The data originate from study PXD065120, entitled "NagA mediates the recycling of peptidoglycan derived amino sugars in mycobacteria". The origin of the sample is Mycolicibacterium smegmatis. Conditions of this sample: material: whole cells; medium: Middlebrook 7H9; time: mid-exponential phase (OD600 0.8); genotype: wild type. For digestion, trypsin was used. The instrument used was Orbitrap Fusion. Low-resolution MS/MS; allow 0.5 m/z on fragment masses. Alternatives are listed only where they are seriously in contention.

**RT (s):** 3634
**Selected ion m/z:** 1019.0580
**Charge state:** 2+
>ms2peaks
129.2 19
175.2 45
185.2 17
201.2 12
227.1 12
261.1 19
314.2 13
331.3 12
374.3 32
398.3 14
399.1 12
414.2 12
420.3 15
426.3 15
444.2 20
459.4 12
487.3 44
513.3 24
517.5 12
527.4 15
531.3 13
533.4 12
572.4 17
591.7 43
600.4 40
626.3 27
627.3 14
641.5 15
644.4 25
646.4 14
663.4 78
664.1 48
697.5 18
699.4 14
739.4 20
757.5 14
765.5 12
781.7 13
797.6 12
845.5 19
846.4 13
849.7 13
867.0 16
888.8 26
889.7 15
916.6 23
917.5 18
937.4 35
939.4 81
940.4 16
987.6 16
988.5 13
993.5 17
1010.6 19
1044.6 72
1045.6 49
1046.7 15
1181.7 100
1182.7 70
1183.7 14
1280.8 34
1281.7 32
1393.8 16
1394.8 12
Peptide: LSGGETVLVHGAAGGIGSSVLR
Assignment confidence: 0.90
Could also be: n/a
Molecular formula: C87H149N27O29
Share of listed intensity explained: 51%
Bonds covered: 10 of 21
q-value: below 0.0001
Observed mass: 2036.101 Da
Order not fixed by the main ion series: L1-S2, G3-E5, T6-V7, G14-L21
What each peak is: 175.2 [y1] | 845.5 [y9] | 916.6 [y10] | 987.6 [y11] | 1044.6 [y12] | 1181.7 [y13] | 591.7 [y13 2+] | 1280.8 [y14] | 1393.8 [y15] | 697.5 [y15 2+] | 797.6 [y17 2+] | 201.2 [b2] | 444.2 [b5] | 644.4 [b7] | 757.5 [b8] | 993.5 [b10] | 600.4 [y6-H2O] | 426.3 [b5-H2O] | 527.4 [b6-H2O] | 626.3 [b7-H2O] | 739.4 [b8-H2O] | 627.3 [b7-H2O 13C] | 846.4 [y9 13C] | 917.5 [y10 13C] | 1045.6 [y12 13C] | 1182.7 [y13 13C] | 1281.7 [y14 13C] | 1394.8 [y15 13C]